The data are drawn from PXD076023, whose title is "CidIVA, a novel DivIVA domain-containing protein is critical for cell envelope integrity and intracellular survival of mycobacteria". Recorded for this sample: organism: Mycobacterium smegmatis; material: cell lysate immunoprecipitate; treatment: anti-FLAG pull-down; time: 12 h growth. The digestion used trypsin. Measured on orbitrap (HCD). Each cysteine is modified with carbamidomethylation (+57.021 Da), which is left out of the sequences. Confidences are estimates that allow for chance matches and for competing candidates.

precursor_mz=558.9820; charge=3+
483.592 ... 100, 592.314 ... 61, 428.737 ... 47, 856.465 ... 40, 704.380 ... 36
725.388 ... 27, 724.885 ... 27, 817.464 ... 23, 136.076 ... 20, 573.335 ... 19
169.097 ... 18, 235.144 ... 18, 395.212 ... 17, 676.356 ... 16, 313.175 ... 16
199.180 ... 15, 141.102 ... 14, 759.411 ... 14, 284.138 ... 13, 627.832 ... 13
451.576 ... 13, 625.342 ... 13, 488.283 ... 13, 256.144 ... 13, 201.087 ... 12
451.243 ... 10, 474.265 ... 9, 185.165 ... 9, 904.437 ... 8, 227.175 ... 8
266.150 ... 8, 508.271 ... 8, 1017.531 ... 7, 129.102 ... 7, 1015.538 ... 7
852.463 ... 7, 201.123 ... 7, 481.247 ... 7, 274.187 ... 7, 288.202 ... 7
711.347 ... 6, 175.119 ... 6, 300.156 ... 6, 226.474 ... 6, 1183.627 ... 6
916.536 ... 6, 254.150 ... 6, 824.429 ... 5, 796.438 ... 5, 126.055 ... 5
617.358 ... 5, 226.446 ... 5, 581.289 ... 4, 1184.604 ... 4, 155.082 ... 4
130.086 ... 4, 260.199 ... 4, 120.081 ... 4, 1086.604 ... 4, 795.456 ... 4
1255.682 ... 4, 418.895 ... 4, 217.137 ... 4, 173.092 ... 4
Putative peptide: LLPPAPAYGGIHAELR
Est. probability: 0.99
Runners-up: n/a
Precursor mass error: -0.7 ppm
Cleavages seen: 11 of 15
Observed mass: 1673.924 Da
Residues whose order the peaks leave open: P6-A7, G10-I11, A13-E14
Interpreted peaks: 136.076 -> imm. Y, 175.119 -> y1, 199.180 -> a2, 227.175 -> b2, 266.150 -> PPA internal, 288.202 -> y2, 313.175 -> y5(2+), 451.243 -> y13(3+), 451.576 -> y13(3+) isotope, 483.592 -> y14(3+), 488.283 -> y4, 508.271 -> y9(2+), 592.314 -> y11(2+), 625.342 -> y5, 627.832 -> y12(2+), 676.356 -> y13(2+), 724.885 -> y14(2+), 725.388 -> y14(2+) isotope, 795.456 -> y7, 852.463 -> y8, 1015.538 -> y9, 1183.627 -> y11
Probably mixed in: EAVISLDEIK/2 at m/z 558.81, with 201.087 -> b2, 260.199 -> y2, 300.156 -> b3, 704.380 -> y6, 817.464 -> y7, 916.536 -> y8